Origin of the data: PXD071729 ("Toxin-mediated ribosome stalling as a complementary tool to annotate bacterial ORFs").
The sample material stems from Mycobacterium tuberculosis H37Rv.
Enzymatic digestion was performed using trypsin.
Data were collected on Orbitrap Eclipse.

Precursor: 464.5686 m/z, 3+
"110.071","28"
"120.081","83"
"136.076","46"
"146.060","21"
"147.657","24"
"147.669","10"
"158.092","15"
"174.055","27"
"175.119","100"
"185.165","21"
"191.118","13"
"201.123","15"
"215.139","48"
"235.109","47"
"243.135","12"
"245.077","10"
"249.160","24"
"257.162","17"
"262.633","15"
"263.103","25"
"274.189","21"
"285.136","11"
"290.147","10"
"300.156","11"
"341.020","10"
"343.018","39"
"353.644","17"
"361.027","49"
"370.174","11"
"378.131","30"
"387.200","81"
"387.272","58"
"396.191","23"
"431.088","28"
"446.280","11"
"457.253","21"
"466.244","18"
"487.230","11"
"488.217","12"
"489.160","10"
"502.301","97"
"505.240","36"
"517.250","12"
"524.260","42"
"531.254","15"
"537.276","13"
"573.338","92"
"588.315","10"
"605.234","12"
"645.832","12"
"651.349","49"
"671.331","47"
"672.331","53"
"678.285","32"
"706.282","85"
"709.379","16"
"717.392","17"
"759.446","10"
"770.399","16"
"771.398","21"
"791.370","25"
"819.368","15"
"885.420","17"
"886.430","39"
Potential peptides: {"TDRDW[Dioxidation]LADIVR": "90%"}
PTMs: dioxidation on W5 | Formula: C59H94N18O21 | Precursor error: -0.1 ppm | Intensity explained: 34% | Backbone bonds with an ion: 9 of 10 | Source protein: Uncharacterized protein Rv1480 (Rv1480, P9WLX5) | Species: Mycobacterium tuberculosis
Fragment matches: y1-NH3 (158.092), y1 (175.119), y2-NH3 (257.162), y2 (274.189), internal-LAD (300.156), b5²⁺ (353.644), y3 (387.272), b4 (488.217), y4 (502.301), y5 (573.338), y9²⁺ (588.315), internal-DRDW[Dioxidation] (605.234), y10²⁺ (645.832), a5 (678.285), b5 (706.282), a6 (791.370), b6 (819.368)